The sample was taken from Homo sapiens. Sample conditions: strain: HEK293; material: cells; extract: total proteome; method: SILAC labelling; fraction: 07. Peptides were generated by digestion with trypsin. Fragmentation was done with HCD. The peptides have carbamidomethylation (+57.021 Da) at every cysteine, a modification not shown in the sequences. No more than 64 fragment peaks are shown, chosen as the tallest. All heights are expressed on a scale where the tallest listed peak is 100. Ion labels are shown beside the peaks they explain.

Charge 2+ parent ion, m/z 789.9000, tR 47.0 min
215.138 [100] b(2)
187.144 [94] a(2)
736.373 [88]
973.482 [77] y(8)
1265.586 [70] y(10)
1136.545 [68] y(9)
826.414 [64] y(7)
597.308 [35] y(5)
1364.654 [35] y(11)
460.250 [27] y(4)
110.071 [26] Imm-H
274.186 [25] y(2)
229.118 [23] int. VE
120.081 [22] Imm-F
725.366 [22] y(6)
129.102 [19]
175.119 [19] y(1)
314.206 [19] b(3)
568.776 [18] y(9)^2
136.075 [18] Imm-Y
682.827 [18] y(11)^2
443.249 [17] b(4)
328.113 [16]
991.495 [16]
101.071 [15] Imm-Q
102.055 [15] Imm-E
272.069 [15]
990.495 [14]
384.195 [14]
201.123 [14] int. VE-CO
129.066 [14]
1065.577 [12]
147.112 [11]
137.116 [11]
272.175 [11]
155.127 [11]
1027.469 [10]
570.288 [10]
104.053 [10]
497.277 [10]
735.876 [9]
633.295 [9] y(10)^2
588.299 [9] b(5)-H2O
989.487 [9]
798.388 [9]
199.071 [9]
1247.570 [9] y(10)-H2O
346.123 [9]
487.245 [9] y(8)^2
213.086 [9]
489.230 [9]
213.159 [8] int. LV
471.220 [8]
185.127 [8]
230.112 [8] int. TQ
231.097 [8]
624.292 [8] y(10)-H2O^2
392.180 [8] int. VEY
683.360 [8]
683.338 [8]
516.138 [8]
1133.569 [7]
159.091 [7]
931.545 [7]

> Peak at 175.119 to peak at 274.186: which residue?
With a residue mass of 99.068, valine (V) matches the gap of 99.067.

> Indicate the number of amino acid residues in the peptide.
Residues: 13.

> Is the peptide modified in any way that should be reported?
No modification to report.

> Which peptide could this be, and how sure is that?
TLVEYFTQHGEVR 0.99

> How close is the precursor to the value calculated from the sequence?
From the calculated m/z, 789.8992, an error of +1.0 ppm follows.

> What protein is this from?
DNA-binding protein SMUBP-2 (IGHMBP2, P38935), residues 625 to 637.

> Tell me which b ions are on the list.
b2, b3 and b4.

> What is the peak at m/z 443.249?
The peak at m/z 443.249 is the ion b(4), which here means the first 4 residues (TLVE), charge 1+.